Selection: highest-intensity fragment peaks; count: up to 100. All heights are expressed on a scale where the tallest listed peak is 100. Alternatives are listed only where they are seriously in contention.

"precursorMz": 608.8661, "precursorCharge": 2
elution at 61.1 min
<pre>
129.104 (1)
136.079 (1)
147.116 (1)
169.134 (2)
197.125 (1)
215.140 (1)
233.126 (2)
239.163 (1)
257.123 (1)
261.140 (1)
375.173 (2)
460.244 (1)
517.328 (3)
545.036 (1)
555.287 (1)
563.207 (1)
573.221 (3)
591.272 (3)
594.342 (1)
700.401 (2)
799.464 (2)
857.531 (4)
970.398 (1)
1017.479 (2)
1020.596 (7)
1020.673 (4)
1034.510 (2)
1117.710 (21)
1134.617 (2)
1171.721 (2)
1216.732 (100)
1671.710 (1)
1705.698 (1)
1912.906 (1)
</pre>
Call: VPYNILVSLAK, 90%
Molecular formula: C58H97N13O15
Precursor mass error: -4.2 ppm
Matched intensity: 11%
From protein: Late embryogenesis abundant protein Lea14-A-like (LOC121203613, A0ABM3B483)
Protein positions: 96-106
Observed mass: 1215.718 Da
Residues whose order the peaks leave open: V1-P2, N4-L6, S8-K11
Labelled peaks:
ion	m/z
y5	517.33
y8	857.53
y9	1020.60
b2	197.13
b6	700.40
b7	799.46
a2	169.13

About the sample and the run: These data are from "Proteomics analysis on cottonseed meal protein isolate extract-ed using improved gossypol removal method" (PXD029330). Taxon: Gossypium hirsutum. Proteins were digested with trypsin. MS used: TripleTOF 6600.